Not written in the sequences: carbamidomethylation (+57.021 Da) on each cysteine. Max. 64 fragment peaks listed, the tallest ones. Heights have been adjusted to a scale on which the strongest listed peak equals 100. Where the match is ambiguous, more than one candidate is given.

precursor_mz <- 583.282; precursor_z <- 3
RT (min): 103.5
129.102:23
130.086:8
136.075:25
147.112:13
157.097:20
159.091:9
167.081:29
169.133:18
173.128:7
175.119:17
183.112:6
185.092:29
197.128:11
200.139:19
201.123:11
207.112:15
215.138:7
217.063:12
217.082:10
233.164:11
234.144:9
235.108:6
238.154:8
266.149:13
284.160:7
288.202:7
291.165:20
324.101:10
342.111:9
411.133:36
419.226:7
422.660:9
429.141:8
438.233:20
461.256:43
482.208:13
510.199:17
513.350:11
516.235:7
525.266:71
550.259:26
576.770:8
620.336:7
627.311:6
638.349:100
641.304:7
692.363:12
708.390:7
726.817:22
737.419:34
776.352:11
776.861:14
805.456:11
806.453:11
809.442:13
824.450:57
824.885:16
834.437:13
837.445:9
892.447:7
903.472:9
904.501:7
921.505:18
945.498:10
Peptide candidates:
  VPVGDQPPDIEFQIR and a calcium ion in place of two protons (+37.947 Da), position not fixed by the fragments [0.40]
Assigned peaks: 175.119 -> y1, 288.202 -> y2, 692.363 -> y5, 805.456 -> y6, 576.770 -> y9++, 726.817 -> y12++, 776.352 -> y13++, 824.885 -> y14++, 550.259 -> y14+++, 197.128 -> b2, 169.133 -> a2, 776.861 -> y13++ M+1

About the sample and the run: Species of origin: Mus musculus. The digesting enzyme was trypsin. Fragmentation by HCD; spectra measured on Q Exactive Plus.